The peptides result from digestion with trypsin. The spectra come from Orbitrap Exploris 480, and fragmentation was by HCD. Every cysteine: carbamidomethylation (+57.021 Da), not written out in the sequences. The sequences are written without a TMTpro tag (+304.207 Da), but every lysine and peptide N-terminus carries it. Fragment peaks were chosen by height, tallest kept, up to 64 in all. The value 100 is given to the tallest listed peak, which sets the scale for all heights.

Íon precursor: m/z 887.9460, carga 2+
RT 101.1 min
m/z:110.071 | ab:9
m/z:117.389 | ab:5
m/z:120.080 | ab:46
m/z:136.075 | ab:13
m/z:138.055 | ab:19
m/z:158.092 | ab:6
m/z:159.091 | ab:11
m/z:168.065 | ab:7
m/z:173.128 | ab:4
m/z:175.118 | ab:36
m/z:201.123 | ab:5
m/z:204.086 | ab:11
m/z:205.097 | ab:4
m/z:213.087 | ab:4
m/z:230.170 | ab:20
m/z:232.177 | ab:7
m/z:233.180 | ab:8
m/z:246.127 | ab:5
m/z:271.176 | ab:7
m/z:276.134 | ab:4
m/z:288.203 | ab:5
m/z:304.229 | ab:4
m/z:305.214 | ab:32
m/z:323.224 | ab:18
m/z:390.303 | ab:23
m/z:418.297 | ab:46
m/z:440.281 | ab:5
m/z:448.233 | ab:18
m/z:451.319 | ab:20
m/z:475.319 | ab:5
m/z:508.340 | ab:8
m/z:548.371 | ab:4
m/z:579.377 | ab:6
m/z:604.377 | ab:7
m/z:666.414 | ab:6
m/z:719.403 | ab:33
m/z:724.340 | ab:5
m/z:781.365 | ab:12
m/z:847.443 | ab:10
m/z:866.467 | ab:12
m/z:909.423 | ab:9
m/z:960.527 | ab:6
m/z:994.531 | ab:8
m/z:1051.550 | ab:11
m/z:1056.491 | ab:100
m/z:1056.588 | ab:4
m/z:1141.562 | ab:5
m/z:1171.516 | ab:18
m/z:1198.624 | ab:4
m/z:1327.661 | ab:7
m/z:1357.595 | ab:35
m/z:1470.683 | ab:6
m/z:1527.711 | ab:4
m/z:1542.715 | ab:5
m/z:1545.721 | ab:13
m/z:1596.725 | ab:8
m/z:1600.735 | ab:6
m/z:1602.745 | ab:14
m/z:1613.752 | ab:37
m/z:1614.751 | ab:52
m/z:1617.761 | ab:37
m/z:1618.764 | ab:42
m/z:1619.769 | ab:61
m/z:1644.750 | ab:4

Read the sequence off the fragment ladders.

For the precursor at m/z 887.9460 in charge state 2+, the neutral mass is 1773.877 Da.

y-ion series, C-terminus onward, starting at 19.018 (water plus a proton):
y1 175.118: +156.100 = R
y2 288.203: +113.085 = L/I
y3 448.233: +160.030 = C(+57.02)
y5 724.340: +276.107 = a gap consistent with E + F
y6 781.365: +57.025 = G
y7 909.423: +128.058 = Q
y8 1056.491: +147.068 = F
y9 1171.516: +115.025 = D
y10 1357.595: +186.079 = W
End of the y ladder to MH+: 417.29 = L/I with the terminal +304.21

b series, read from the N-terminus, starting from a proton (1.007):
b1 418.297: +417.290 = L/I with the terminal +304.21
b2 604.377: +186.080 = W
b3 719.403: +115.026 = D
b4 866.467: +147.064 = F
b5 994.531: +128.064 = Q
b6 1051.550: +57.019 = G
b7 1198.624: +147.074 = F
b8 1327.661: +129.037 = E
From the end of the b ladder to the whole peptide (MH+, less water): 429.21 = an open gap

The matching peptide is LWDFQGFECIR; 1773.883 Da is its calculated mass. The ladders do not distinguish L from I.

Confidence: 0.99
Fragment ions: 120.080 -> immonium F; 158.092 -> y1-NH3+; 159.091 -> immonium W; 175.118 -> y1+; 205.097 -> int(GF); 271.176 -> y2-NH3+; 276.134 -> int(FQ); 288.203 -> y2+; 305.214 -> whole tag; 390.303 -> a1+; 418.297 -> b1+; 448.233 -> y3+; 604.377 -> b2+; 719.403 -> b3+; 724.340 -> y5+; 781.365 -> y6+; 866.467 -> b4+; 909.423 -> y7+; 994.531 -> b5+; 1051.550 -> b6+; 1056.491 -> y8+; 1171.516 -> y9+; 1198.624 -> b7+; 1327.661 -> b8+; 1357.595 -> y10+